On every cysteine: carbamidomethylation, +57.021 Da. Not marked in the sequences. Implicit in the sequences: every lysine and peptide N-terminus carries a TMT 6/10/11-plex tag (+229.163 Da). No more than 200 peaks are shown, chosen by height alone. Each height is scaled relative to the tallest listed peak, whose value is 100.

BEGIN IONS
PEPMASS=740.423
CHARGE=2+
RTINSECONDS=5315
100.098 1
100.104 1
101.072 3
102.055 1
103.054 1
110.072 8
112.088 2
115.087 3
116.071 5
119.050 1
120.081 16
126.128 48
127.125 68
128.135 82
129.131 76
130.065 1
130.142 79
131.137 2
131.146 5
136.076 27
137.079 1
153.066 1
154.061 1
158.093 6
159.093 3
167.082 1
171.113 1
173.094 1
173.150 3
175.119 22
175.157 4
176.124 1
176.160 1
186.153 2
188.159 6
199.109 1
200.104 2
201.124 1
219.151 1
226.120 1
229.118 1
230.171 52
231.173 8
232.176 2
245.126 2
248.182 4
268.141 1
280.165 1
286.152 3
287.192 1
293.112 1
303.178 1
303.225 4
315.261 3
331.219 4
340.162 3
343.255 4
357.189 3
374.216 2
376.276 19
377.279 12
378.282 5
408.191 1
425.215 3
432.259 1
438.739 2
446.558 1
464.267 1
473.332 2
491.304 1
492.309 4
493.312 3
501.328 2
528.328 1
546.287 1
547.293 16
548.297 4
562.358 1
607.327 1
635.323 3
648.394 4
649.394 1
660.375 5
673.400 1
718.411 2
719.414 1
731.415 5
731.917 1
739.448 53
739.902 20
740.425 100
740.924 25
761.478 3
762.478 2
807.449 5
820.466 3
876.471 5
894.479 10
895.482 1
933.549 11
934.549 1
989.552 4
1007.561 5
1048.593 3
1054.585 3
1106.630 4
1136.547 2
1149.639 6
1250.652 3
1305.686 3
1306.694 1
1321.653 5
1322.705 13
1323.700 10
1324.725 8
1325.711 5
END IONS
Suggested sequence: TTDLFSLVAQR
P(correct): 99%
PTMs: only the fixed ones
Chemical formula: C63[13C]4H111N16[15N]O20
Theoretical neutral mass: 1478.8296 Da
Protein match: Serpin domain-containing protein (SERPINF2, A0ABI8AJH7)
Location: 98-108
Observed mass: 1478.831 Da
Peak labels: 175.12 is y1, 303.18 is y2, 374.22 is y3, 673.40 is y6, 820.47 is y7, 933.55 is y8, 1149.64 is y10, 331.22 is b1, 547.29 is b3, 660.38 is b4, 807.45 is b5, 894.48 is b6, 1007.56 is b7, 1106.63 is b8, 158.09 is y1-NH3, 286.15 is y2-NH3, 357.19 is y3-NH3, 876.47 is b6-H2O, 989.55 is b7-H2O, 303.23 is a1, 731.42 is p-H2O^2, 740.43 is p^2, 101.07 is Q immonium, 112.09 is R-NH3 immonium, 120.08 is F immonium, 230.17 is intact tag, 126.13 is reporter, 127.13 is reporter, 128.14 is reporter, 129.13 is reporter, 130.14 is reporter, 131.14 is reporter, 131.15 is reporter, 176.12 is y1+i, 231.17 is intact tag+i, 232.18 is intact tag+2i, 548.30 is b3+i, 731.92 is p-H2O^2+i, 740.92 is p^2+i, 895.48 is b6+i, 934.55 is y8+i

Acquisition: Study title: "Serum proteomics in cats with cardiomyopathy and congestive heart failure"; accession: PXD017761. The sample derives from Felis catus. Peptides were produced with trypsin as the protease. Mass spectrometer: Q Exactive.